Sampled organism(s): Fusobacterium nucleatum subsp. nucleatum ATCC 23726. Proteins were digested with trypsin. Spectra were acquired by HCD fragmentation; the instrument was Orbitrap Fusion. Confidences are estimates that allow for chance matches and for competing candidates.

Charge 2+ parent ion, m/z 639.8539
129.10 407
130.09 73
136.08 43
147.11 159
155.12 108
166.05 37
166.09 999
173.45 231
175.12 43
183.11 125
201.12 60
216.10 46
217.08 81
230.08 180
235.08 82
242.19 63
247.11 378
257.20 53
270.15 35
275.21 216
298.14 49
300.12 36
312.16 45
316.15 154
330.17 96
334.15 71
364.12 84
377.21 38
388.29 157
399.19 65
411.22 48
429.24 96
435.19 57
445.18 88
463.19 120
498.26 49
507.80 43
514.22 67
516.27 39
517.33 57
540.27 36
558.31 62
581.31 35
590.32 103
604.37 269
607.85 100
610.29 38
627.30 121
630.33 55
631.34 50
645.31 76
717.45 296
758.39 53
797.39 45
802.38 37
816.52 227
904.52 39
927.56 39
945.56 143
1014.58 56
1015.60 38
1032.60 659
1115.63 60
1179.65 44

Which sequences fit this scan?
VM(ox)SEVISEIKK [high]

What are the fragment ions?
129.10 y1-18, 130.09 y1-17, 147.11 y1, 183.11 b2-64, 201.12 int(IS), 217.08 int(SE), 235.08 int(M(ox)S), 242.19 int(IK), 247.11 b2, 257.20 y2-18, 270.15 b3-64, 275.21 y2, 312.16 int(ISE-18), 330.17 int(ISE), 334.15 b3, 388.29 y3, 399.19 b4-64, 429.24 int(SEVI), 435.19 a4, 445.18 b4-18, 463.19 b4, 498.26 b5-64, 507.80 y9-18^2, 581.31 y10-18^2, 590.32 y10^2, 604.37 y5, 607.85 parent-64^2, 631.34 parent-17^2, 717.45 y6, 816.52 y7, 927.56 y8-18, 945.56 y8, 1014.58 y9-18, 1032.60 y9, 1115.63 y10-64, 1179.65 y10

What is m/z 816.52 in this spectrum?
m/z 816.52, ion y7, the last 7 residues (VISEIKK), charge 1+.